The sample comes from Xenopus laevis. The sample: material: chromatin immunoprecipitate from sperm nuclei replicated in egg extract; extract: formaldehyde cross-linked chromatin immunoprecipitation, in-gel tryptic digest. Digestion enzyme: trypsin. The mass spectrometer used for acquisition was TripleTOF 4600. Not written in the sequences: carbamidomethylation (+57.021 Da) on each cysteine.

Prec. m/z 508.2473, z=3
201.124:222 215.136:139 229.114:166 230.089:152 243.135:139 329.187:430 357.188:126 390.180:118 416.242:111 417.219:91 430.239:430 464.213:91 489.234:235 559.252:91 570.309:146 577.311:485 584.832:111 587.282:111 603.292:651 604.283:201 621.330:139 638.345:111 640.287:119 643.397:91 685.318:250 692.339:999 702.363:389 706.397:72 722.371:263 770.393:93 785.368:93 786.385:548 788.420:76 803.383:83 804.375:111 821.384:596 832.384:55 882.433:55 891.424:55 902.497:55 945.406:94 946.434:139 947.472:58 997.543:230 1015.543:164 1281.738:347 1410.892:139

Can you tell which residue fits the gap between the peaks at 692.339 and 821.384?
A difference of 129.045 is observed; it matches glutamate (E), residue mass 129.043.

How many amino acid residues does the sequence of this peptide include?
It has 13 residues.

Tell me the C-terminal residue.
Residue: arginine (R).

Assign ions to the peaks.
243.135	internal LE
329.187	y3
430.239	y4
489.234	b4
577.311	y5
603.292	b5
685.318	b6-NH3
692.339	y6
803.383	y7-H2O
821.384	y7
946.434	b8

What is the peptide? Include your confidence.
VM(ox)LENVEDFTGPR, probability 0.99

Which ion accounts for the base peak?
m/z 692.339 represents y6, namely the last 6 residues (DFTGPR), charge 1+.

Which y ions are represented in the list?
y3, y4, y5, y6 and y7.

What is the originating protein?
Signal peptidase complex subunit 3 (spcs3.L, Q6IP12), residues 46 to 58 (shared; other genes: 1).

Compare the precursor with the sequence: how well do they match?
A theoretical m/z of 508.2451 puts the error at +4.4 ppm.